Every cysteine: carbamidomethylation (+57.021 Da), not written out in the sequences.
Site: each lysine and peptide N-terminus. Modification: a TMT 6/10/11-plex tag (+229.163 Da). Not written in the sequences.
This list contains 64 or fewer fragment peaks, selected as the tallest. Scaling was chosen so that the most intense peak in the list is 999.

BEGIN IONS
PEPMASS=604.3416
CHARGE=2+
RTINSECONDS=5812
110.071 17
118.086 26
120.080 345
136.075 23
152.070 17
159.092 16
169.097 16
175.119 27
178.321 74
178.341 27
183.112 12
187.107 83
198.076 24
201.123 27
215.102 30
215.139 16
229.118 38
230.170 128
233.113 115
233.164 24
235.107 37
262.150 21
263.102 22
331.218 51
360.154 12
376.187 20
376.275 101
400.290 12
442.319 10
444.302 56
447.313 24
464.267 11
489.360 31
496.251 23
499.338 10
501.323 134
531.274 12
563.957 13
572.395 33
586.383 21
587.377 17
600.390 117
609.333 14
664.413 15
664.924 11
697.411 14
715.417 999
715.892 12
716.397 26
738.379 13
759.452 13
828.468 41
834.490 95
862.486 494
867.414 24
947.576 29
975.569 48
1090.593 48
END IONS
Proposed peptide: TLGVDFIDV
Reliability: near certain, 99%
Not ruled out: none found
Modified residues: only the fixed ones; Elemental formula: C53[13C]4H91N10[15N]O17; Error: -1.0 ppm; Matched intensity: 77%; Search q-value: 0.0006; Protein: Carbamoyl-phosphate synthase [ammonia], mitochondrial (CPS1, P31327); Residues: 1270-1278; Order not shown by the fragments: none
Assignments:
118.086	y1+
233.113	y2+
331.218	b1+
444.302	b2+
501.323	b3+
600.390	b4+
715.417	b5+
862.486	b6+
975.569	b7+
1090.593	b8+
215.102	y2-H2O+
697.411	b5-H2O+
572.395	a4+
834.490	a6+
947.576	a7+
201.123	internal ID-CO
229.118	internal ID
235.107	internal DF-CO
263.102	internal DF
376.187	internal DFI
120.080	F immonium
230.170	intact tag

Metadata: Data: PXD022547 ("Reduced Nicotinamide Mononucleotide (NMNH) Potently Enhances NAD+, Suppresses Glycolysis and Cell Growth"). The sample comes from Homo sapiens. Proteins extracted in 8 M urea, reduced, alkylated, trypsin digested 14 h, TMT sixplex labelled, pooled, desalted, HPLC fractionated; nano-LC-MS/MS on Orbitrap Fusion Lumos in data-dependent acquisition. Experimental condition: material: cultured cells. Proteolysis: trypsin. The mass spectrometer used was Orbitrap Fusion Lumos, with HCD as the fragmentation method.